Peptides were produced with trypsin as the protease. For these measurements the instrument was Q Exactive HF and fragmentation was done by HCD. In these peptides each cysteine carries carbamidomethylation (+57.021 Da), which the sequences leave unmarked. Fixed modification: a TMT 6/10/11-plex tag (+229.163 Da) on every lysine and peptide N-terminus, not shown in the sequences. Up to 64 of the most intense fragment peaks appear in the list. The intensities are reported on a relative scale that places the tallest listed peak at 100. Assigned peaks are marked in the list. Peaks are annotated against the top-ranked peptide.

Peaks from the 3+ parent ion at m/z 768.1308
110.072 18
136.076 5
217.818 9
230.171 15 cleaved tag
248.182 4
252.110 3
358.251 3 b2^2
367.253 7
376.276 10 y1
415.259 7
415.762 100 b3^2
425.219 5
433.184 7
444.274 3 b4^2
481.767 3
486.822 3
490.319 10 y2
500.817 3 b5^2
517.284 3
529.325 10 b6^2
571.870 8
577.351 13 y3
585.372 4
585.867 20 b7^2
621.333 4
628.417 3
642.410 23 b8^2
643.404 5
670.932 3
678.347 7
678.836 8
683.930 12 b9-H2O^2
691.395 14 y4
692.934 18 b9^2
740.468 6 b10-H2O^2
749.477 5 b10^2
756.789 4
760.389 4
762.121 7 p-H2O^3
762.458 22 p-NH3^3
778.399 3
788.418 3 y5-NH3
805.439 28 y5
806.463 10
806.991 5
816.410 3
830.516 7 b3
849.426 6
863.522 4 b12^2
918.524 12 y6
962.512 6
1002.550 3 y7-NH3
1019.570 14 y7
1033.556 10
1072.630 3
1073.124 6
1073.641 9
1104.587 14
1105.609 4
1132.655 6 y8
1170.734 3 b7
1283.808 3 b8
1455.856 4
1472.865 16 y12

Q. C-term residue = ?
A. That is lysine (K).

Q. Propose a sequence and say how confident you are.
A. KQN[Deamidated]GIGILTLNNSNK
Estimated probability: 0.99
Runners-up: none

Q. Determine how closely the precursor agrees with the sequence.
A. Calc. m/z 768.1281, error +3.5 ppm.

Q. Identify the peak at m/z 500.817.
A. m/z 500.817 is assigned as b5^2, that is, the first 5 residues (KQNGI), charge 2+.

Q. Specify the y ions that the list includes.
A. y1, y2, y3, y4, y5, y6, y7, y8 and y12.